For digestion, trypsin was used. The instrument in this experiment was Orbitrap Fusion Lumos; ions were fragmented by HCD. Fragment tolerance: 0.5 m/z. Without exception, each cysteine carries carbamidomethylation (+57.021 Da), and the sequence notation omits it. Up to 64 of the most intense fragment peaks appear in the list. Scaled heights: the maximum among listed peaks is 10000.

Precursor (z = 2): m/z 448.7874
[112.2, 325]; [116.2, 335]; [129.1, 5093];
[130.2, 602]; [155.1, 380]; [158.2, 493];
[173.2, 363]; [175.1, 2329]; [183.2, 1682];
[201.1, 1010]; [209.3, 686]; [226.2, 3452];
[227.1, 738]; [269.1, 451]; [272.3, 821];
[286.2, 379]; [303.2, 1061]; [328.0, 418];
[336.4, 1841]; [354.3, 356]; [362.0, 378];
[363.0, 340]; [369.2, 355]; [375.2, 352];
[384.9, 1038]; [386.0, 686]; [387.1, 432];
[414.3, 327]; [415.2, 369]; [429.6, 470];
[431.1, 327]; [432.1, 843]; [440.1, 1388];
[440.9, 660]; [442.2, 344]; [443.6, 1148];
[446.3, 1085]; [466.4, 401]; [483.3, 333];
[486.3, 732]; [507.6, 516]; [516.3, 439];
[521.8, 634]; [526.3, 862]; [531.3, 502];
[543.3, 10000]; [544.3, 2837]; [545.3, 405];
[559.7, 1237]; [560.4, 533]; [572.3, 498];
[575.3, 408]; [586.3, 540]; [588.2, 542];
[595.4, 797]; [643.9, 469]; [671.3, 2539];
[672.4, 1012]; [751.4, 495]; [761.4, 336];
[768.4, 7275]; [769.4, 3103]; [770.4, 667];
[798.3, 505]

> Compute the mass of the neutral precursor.
The neutral mass is 895.560 Da, from (m/z − 1.00728) × 2.

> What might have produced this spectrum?
KPKPGLTR (almost certain)

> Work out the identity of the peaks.
y1-NH3 158.2; y1 175.1; b2 226.2; y5++ 272.3; y6++ or b3-H2O 336.4; b3 354.3; y7++ 384.9; y4 446.3; y5-NH3 526.3; y5 543.3; y5 isotope 544.3; y6 671.3; y6 isotope 672.4; y7-NH3 751.4; y7 768.4; y7 isotope 769.4